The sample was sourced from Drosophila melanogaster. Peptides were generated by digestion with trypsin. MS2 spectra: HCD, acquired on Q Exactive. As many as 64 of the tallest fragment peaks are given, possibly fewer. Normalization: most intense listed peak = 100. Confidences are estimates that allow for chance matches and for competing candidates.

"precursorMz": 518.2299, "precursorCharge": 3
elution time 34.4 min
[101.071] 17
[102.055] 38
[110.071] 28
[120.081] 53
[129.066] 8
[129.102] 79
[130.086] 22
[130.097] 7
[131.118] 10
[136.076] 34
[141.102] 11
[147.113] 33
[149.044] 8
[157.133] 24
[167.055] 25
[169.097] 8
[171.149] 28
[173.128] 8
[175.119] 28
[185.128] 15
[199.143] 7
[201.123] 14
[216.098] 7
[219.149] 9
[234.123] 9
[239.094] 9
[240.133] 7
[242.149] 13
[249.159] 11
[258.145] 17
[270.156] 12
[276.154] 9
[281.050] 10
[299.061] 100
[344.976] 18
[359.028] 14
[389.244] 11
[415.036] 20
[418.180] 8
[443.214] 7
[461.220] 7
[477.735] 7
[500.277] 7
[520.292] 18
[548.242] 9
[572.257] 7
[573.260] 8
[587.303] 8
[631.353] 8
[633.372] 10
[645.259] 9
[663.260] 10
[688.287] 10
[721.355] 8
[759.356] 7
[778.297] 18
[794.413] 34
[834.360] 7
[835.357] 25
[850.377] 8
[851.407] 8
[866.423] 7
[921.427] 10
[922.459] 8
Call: ERFDDDEEQLEK
Estimated confidence: 99%
PTMs: none
Molecular formula: C64H97N17O28
Calculated monoisotopic mass: 1551.6689 Da
Mass error: -0.7 ppm
Intensity explained: 31%
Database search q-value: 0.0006
Protein match: ATP-binding cassette sub-family F member 1 (Dmel\CG1703, Q9VYW4)
Organism: Drosophila melanogaster
Fragment assignments:
  147.113 y1 +K
  276.154 y2 +E
  389.244 y3 +L
  548.242 b4
  663.260 b5 +D
  778.297 b6 +D
  129.102 y1-H2O
  130.086 y1-NH3
  258.145 y2-H2O
  500.277 y4-NH3
  645.259 b5-H2O
  102.055 a1
  101.071 imm(Q)
  120.081 imm(F)